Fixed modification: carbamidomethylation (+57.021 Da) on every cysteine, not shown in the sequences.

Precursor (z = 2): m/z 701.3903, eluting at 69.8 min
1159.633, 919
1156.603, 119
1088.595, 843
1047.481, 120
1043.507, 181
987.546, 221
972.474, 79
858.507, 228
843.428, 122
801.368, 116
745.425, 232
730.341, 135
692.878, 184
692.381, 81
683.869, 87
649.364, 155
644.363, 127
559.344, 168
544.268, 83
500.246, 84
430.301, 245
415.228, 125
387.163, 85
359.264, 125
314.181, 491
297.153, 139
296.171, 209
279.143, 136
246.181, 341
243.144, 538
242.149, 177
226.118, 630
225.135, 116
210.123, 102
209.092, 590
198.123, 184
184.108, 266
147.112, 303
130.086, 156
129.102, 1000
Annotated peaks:
147.11  y1+ +K
246.18  y2+ +V
359.26  y3+ +I
430.30  y4+ +A
559.34  y5+ +E
745.43  y6+ +W
858.51  y7+ +L
987.55  y8+ +E
1088.60  y9+ +T
1159.63  y10+ +A
644.36  y11++ +K
243.14  b2+ +NK
314.18  b3+ +A
415.23  b4+ +T
544.27  b5+ +E
843.43  b7+ +LW
972.47  b8+ +E
1043.51  b9+ +A
1156.60  b10+ +I
129.10  y1-H2O+
130.09  y1-NH3+
225.14  b2-H2O+
226.12  b2-NH3+
296.17  b3-H2O+
297.15  b3-NH3+
692.38  p-H2O++
692.88  p-NH3++
387.16  int(WEA)
500.25  int(LWEA)
Candidate sequences:
#1 NKATELWEAIVK	99%
Modified residues: none
Formula: C64H104N16O19
Precursor mass error: -0.2 ppm
Bond coverage: 11 of 11
Precursor neutral mass: 1400.766 Da
Residues the ladder does not order: none

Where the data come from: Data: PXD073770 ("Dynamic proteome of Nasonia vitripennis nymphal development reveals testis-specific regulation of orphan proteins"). Sample origin: Nasonia vitripennis. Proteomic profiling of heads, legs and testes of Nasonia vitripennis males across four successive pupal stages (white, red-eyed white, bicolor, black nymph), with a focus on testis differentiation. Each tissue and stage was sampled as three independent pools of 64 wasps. Proteolysis: trypsin. The instrument used was Q Exactive HF.